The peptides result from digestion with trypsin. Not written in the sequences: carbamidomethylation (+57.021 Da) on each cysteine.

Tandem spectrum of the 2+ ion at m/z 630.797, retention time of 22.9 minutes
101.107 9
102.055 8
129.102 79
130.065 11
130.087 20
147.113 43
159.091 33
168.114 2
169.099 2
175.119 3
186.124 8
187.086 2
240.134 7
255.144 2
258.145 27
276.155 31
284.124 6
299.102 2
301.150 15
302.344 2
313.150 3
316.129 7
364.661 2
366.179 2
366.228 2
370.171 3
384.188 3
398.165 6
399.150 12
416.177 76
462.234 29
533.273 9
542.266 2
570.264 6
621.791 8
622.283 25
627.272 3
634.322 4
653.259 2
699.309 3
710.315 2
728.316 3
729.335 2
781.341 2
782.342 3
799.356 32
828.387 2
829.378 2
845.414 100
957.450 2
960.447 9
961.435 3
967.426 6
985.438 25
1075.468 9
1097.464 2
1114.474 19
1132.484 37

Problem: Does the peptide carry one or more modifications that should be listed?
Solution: No reportable modification.

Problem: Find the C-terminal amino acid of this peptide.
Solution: Lysine, K.

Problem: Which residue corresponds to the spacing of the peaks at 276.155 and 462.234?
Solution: Measured gap 186.079 versus residue mass 186.079: a match to tryptophan (W).

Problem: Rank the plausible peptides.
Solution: KGDDPNTAWEK, confident, 99%

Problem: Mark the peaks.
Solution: 845.414 y7, 129.102 y1-18, 416.177 b4, 147.113 y1, 1132.484 y10, 159.091 imm. W, 799.356 b8, 276.155 y2, 462.234 y3, 258.145 y2-18, 622.283 p-17(2+), 985.438 b9, 130.087 y1-17, 1114.474 b10, 301.150 b3, 399.150 b4-17, 960.447 y8, 101.107 a1, 533.273 y4, 1075.468 y9, 186.124 b2, 102.055 imm. E, 621.791 p-18(2+), 316.129 WE internal, 398.165 b4-18, 570.264 PNTAW internal, 284.124 b3-17, 967.426 b9-18, 634.322 y5, 728.316 b7, 699.309 PNTAWE internal, 384.188 PNTA internal, 313.150 PNT internal, 627.272 b6, 710.315 b7-18, 781.341 b8-18, 364.661 b7(2+), 169.099 b2-17, 828.387 y7-17, 168.114 b2-18

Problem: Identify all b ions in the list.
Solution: b2, b3, b4, b6, b7, b8, b9 and b10.

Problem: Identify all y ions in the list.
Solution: y1, y2, y3, y4, y5, y7, y8, y9 and y10.

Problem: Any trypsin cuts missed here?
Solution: 1; cleavage was missed after K1.

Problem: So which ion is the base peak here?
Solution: The ion y7 gives the peak at m/z 845.414; it corresponds to the last 7 residues (PNTAWEK), charge 1+.